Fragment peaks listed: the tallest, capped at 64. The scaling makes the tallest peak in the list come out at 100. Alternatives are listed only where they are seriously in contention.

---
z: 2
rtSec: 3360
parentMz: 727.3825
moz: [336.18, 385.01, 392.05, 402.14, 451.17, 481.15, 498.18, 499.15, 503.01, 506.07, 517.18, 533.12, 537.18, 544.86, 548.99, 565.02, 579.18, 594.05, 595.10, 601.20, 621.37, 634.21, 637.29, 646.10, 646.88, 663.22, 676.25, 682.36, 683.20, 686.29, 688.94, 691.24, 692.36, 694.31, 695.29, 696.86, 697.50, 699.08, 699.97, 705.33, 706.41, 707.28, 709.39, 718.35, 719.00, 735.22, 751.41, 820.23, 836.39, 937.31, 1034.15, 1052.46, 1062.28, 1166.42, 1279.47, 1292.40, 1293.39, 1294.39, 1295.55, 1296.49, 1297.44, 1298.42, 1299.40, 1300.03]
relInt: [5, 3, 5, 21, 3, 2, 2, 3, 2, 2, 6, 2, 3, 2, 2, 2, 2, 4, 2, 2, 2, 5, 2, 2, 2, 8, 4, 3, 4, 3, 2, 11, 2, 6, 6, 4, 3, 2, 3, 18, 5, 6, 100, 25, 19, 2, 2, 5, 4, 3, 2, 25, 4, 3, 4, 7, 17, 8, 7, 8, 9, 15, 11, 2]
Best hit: [TMTpro]-SNQTTTDNLR 0.99
Modified residues: a TMTpro tag on the N-terminus; Formula: C52[13C]7H101N17[15N]2O23; Theoretical neutral mass: 1452.7493 Da; Matched intensity: 22%; Bond coverage: 9 of 9; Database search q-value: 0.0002; Organism: Homo sapiens; Neutral mass: 1452.750 Da
Peak assignments: 1052.46 b7, 402.14 y3, 517.18 y4, 707.28 a4, 634.21 b3, 392.05 b1, 820.23 y7, 1279.47 b9, 1062.28 y9, 836.39 b5, 499.15 y4-H2O, 937.31 b6, 1166.42 b8, 385.01 y3-NH3, 601.20 y5-NH3, 735.22 b4, 506.07 b2

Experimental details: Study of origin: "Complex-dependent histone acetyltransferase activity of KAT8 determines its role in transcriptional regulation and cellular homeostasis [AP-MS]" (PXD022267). Species: Homo sapiens. Conditions of this sample: strain: THP-1; material: cells, anti-FLAG immunoprecipitate; treatment: anti-FLAG pull-down; mixed bait: parental, FLAG-KANSL2, FLAG-KANSL3, FLAG-KAT8. The peptides come from proteins digested with trypsin. Precursors were fragmented using CID; instrument: Orbitrap Fusion Lumos. Expect fragment mass errors of up to 0.5 m/z.